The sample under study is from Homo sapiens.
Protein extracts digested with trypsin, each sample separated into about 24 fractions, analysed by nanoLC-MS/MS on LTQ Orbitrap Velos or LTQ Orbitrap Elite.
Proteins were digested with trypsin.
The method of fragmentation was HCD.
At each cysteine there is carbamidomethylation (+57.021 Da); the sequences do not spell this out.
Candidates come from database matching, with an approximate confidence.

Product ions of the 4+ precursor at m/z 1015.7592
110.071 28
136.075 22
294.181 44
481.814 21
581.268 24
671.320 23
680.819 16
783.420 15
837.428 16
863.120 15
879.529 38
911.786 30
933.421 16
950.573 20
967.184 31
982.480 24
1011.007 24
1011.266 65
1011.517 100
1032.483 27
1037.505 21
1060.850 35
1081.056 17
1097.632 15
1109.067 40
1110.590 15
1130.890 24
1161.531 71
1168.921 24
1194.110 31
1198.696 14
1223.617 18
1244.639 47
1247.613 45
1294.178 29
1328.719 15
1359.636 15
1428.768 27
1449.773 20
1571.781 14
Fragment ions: y2 +FK (294.18), y7 (879.53), y8 +A (950.57), y9 +F (1097.63), y10 +T (1198.70), y12 +TE (1428.77), y13^2+ +H (783.42), y20^2+ (1109.07), y22^2+ +GL (1194.11), y23^2+ +T (1244.64), y24^2+ +V (1294.18), y24^3+ (863.12), y27^2+ +PTI (1449.77), b8 (933.42), b9 +V (1032.48), b10 +E (1161.53), b10^2+ (581.27), b12 +PT (1359.64), b14 +IV (1571.78), b24^2+ (1247.61), b30^3+ (1060.85), b32^3+ +PI (1130.89), b12-H2O^2+ (671.32), parent-H2O^4+ (1011.01), parent-NH3^4+ (1011.27), imm(H) (110.07), imm(Y) (136.08), parent-NH3^4+ iso1 (1011.52)
Matches:
#1 VMDRPGNYVEPTIVTGLGHDASIAHTETFAPILYVFK via the M+1 peak: very likely, 90%
Mods: none | Chemical formula: C186H284N46O54S | Explained intensity: 78% | Protein's organism: Homo sapiens | Observed mass: 4059.008 Da (M+1 peak) | Order not fixed by the main ion series: V1-Y8, P11-T12, G16-L17, G18-A24, T26-E27, P31-I32, L33-V35, F36-K37